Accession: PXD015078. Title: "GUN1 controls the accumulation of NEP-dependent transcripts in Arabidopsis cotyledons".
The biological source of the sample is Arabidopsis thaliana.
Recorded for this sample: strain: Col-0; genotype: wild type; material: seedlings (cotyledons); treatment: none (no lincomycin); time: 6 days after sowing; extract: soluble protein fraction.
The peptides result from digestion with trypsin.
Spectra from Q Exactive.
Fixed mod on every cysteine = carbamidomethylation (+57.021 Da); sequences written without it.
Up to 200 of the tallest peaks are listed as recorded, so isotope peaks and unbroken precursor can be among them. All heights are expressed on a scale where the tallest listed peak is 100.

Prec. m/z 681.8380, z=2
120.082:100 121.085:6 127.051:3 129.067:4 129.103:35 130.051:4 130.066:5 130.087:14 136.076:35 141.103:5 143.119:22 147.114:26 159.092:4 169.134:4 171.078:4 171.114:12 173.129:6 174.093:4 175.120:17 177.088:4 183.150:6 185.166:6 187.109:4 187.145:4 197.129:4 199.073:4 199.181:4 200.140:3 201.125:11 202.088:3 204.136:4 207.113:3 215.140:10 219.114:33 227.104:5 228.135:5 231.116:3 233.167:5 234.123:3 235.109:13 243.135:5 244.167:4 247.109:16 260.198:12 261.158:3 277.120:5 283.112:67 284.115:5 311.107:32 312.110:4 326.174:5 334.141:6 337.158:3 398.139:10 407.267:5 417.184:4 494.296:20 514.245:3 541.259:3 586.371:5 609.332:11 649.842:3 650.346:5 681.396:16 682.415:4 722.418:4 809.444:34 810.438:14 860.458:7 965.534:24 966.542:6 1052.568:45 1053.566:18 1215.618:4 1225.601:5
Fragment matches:
147.114 y1
260.198 y2
407.267 y3
494.296 y4
609.332 y5
722.418 y6
809.444 y7
965.534 y9
1052.568 y10
311.107 b2
398.139 b3
129.103 y1-H2O
130.087 y1-NH3
247.109 b2-CH4SO
334.141 b3-CH4SO
283.112 a2
649.842 prec-CH4SO²⁺
173.129 internal-SL-CO
187.109 internal-VS
201.125 internal-SL
207.113 internal-SF-CO
235.109 internal-SF
120.082 F immonium
136.076 Y immonium
121.085 F immonium 13C
284.115 a2 13C
312.110 b2 13C
650.346 prec-CH4SO²⁺ 13C
966.542 y9 13C
1053.566 y10 13C
Best candidate: M[+15.9949]YSGVSLDSFLK (99%)
Modifications: oxidation on M1
Monoisotopic mass: 1361.6537 Da
Error: +5.7 ppm
Matched intensity: 67%
Cleavages seen: 9 of 11
Precursor neutral mass: 1361.661 Da
Order not fixed by the main ion series: M1-Y2, G4-V5